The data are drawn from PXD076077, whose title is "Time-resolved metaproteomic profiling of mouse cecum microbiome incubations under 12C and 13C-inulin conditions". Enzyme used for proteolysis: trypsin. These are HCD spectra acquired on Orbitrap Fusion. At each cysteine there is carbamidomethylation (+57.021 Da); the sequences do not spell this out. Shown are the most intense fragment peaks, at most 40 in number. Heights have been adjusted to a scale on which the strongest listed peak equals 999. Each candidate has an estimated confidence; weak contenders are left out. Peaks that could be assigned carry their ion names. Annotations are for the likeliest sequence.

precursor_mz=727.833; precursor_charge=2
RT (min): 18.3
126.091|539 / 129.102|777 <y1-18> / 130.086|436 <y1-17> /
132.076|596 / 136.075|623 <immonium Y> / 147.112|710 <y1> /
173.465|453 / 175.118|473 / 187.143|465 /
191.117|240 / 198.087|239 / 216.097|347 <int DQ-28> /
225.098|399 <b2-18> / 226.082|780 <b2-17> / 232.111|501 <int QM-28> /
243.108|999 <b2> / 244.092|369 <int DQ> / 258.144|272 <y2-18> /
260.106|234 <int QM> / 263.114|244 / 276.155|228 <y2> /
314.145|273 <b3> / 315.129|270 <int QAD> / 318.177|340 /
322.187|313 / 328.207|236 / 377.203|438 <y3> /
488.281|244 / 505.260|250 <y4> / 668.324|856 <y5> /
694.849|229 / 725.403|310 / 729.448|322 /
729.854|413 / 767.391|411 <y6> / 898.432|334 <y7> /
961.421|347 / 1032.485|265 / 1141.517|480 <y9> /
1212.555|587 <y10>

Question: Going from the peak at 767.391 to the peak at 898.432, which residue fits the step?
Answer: The separation is 131.041, consistent with methionine (M) at residue mass 131.040.

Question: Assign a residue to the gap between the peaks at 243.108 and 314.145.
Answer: The observed gap, 71.037, agrees with the residue mass of alanine (A), 71.037.

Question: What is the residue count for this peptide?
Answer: Number of residues: 12.

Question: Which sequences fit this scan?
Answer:
  NQADQMVYQTEK 0.99

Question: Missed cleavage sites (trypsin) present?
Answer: No missed cleavages.

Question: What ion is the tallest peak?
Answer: The ion b2 gives the peak at m/z 243.108; it corresponds to the first 2 residues (NQ), charge 1+.

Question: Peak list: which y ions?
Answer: y1, y2, y3, y4, y5, y6, y7, y9 and y10.

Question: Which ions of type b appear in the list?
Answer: b2 and b3.